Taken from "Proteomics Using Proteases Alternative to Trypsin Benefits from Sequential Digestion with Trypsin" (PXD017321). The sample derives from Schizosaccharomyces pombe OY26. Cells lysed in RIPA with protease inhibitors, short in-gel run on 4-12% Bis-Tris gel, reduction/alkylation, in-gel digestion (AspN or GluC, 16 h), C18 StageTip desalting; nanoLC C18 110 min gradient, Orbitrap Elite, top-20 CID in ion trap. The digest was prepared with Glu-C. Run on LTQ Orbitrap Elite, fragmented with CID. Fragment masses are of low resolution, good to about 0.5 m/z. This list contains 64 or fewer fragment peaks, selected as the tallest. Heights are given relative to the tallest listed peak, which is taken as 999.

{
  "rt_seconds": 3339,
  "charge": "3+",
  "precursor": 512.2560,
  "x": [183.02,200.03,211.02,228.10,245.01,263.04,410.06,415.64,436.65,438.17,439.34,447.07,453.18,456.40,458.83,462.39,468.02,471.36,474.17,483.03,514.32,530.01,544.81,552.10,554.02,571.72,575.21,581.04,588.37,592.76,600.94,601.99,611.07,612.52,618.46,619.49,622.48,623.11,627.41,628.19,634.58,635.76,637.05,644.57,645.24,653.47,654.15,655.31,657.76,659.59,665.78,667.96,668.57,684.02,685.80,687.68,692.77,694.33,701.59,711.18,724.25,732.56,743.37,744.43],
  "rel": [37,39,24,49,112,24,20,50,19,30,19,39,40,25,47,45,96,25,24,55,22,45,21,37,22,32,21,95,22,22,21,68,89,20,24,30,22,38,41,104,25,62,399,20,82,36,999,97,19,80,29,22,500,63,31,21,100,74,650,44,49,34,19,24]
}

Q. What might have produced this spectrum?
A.
1) AQDALRSKGMTIED: 99%

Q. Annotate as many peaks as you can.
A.
200.03,b2
245.01,y2-H2O
263.04,y2
468.02,b13+++
611.07,y11++
628.19,b12-H2O++ or b12-NH3++
637.05,b12++
659.59,y12-H2O++
668.57,y12++
692.77,b13-H2O++ or b13-NH3++
701.59,b13++

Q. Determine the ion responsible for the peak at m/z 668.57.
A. m/z 668.57 is y12++: the last 12 residues (DALRSKGMTIED), charge 2+.